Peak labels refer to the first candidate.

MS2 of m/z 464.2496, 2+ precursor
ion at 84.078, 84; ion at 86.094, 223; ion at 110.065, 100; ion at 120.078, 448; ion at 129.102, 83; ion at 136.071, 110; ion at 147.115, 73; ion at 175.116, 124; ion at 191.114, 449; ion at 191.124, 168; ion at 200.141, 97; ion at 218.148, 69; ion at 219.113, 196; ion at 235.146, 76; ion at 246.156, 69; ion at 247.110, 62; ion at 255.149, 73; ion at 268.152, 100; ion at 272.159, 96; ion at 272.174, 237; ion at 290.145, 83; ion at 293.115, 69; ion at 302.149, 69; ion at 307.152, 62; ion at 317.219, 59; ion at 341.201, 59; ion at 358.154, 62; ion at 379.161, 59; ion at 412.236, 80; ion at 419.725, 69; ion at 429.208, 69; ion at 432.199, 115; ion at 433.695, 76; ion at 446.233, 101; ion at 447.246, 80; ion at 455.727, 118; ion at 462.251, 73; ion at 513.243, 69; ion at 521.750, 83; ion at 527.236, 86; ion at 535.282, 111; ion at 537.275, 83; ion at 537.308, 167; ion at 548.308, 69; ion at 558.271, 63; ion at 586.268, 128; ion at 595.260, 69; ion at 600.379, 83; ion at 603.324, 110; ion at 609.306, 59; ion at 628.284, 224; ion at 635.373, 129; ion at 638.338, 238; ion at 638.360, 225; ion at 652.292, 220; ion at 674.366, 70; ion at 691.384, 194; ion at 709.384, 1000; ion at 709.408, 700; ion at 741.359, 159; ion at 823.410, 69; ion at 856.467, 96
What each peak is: {"y(1) +K": 147.115, "y(3) +GL": 317.219, "y(5) +GY": 537.308, "y(6) +T": 638.360, "y(7) +A": 709.384, "y(8) +F": 856.467, "b(2) +AF": 219.113, "b(3) +A": 290.145, "y(1)-H2O": 129.102, "y(7)-H2O": 691.384, "y(8)-H2O^2": 419.725, "internal-TGYG": 379.161, "immonium L/I": 86.094, "immonium F": 120.078}
Proposed sequence: AFATGYGLK
Reliability: very high, 99%
Modifications: none
Elemental formula: C44H66N10O12
Theoretical neutral mass: 926.4862 Da
Matched intensity: 34%
Bond coverage: 6 of 8

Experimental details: Taxonomy: Homo sapiens. The sample: material: induced pluripotent stem cells; strain: 32R1-P32. Proteolysis was carried out with trypsin. The peptides were measured on TripleTOF 5600.